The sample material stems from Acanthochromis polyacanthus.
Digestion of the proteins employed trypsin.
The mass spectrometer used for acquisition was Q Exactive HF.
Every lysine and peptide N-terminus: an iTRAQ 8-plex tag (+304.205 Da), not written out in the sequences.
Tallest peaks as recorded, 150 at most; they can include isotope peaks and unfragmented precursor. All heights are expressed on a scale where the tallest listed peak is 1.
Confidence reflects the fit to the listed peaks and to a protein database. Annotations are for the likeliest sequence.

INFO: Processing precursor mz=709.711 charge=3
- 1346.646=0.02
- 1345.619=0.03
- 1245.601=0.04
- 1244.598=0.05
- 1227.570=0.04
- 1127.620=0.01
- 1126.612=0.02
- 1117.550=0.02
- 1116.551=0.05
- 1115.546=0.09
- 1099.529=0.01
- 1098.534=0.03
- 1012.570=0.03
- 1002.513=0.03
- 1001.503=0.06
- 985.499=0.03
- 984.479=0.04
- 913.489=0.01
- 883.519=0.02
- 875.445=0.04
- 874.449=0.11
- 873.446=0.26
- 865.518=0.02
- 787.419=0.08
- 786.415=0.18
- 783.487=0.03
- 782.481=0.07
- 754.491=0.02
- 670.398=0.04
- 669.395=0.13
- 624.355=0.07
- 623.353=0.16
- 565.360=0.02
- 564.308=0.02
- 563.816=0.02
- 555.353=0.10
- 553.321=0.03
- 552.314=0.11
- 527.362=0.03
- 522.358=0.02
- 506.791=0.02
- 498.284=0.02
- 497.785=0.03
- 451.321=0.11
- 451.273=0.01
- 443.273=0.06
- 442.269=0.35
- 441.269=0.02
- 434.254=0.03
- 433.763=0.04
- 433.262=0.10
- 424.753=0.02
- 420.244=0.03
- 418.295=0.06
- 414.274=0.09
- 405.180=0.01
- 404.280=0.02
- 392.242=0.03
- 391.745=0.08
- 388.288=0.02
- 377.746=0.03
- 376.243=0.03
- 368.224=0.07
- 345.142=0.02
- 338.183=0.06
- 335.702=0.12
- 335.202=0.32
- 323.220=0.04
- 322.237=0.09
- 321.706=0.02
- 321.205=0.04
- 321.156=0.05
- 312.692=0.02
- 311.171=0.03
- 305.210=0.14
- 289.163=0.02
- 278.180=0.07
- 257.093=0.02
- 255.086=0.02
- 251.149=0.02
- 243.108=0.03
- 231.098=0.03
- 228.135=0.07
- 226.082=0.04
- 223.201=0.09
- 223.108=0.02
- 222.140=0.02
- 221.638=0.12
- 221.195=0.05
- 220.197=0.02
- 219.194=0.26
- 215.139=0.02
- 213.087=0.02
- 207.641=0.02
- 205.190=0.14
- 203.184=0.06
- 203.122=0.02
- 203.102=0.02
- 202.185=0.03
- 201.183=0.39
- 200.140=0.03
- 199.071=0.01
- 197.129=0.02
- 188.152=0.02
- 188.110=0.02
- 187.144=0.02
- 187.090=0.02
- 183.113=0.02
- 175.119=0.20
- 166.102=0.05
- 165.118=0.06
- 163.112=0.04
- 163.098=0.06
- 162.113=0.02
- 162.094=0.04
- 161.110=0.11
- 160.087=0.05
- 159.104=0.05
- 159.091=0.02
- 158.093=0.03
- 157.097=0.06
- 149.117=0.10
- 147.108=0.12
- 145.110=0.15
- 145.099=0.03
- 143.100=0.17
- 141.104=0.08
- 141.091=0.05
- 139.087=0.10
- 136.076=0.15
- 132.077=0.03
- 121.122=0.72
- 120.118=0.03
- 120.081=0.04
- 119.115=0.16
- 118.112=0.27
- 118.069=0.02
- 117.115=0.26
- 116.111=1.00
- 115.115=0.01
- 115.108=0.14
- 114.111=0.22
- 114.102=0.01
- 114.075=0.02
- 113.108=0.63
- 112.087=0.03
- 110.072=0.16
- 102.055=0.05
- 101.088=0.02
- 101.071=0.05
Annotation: [(175.119, "y1"), (338.183, "y2"), (451.273, "y3"), (552.314, "y4"), (623.353, "y5"), (786.415, "y6"), (873.446, "y7"), (1001.503, "y8"), (1115.546, "y9"), (1244.598, "y10"), (1345.619, "y11"), (442.269, "b1"), (221.638, "b1^2+"), (555.353, "b2"), (278.180, "b2^2+"), (669.395, "b3"), (335.202, "b3^2+"), (782.481, "b4"), (391.745, "b4^2+"), (883.519, "b5"), (1012.570, "b6"), (506.791, "b6^2+"), (1126.612, "b7"), (563.816, "b7^2+"), (158.093, "y1-NH3"), (321.156, "y2-NH3"), (984.479, "y8-NH3"), (1098.534, "y9-NH3"), (1227.570, "y10-NH3"), (865.518, "b5-H2O"), (433.262, "b5-H2O^2+"), (497.785, "b6-H2O^2+"), (414.274, "a1"), (527.362, "a2"), (754.491, "a4"), (187.144, "internal-LT-CO"), (197.129, "internal-LT-H2O"), (200.140, "internal-LN-CO"), (203.102, "internal-TE-CO"), (213.087, "internal-TE-H2O"), (215.139, "internal-LT"), (228.135, "internal-LN"), (231.098, "internal-TE"), (243.108, "internal-NQ"), (345.142, "internal-TEN"), (101.071, "Q immonium"), (102.055, "E immonium"), (110.072, "H immonium"), (112.087, "R-NH3 immonium"), (136.076, "Y immonium"), (305.210, "tag ion"), (113.108, "tag reporter"), (114.102, "tag reporter"), (114.111, "tag reporter"), (115.108, "tag reporter"), (115.115, "tag reporter"), (116.111, "tag reporter"), (117.115, "tag reporter"), (118.112, "tag reporter"), (119.115, "tag reporter"), (120.118, "tag reporter"), (121.122, "tag reporter"), (222.140, "b1^2+ 13C"), (335.702, "b3^2+ 13C"), (433.763, "b5-H2O^2+ 13C"), (443.273, "b1 13C"), (498.284, "b6-H2O^2+ 13C"), (553.321, "y4 13C"), (624.355, "y5 13C"), (670.398, "b3 13C"), (783.487, "b4 13C"), (787.419, "y6 13C"), (874.449, "y7 13C"), (875.445, "y7 13C2"), (1002.513, "y8 13C"), (1099.529, "y9-NH3 13C"), (1116.551, "y9 13C"), (1117.550, "y9 13C2"), (1127.620, "b7 13C"), (1245.601, "y10 13C")]
Putative IDs:
- HLNLTENQSYATIYR (almost certain)
Modifications: only the fixed ones
Calculated monoisotopic mass: 2126.1063 Da
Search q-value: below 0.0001
Protein: Protein kinase C and casein kinase substrate in neurons 1a (A0A3Q1F9L7)
Protein positions: 254-268
Organism: Acanthochromis polyacanthus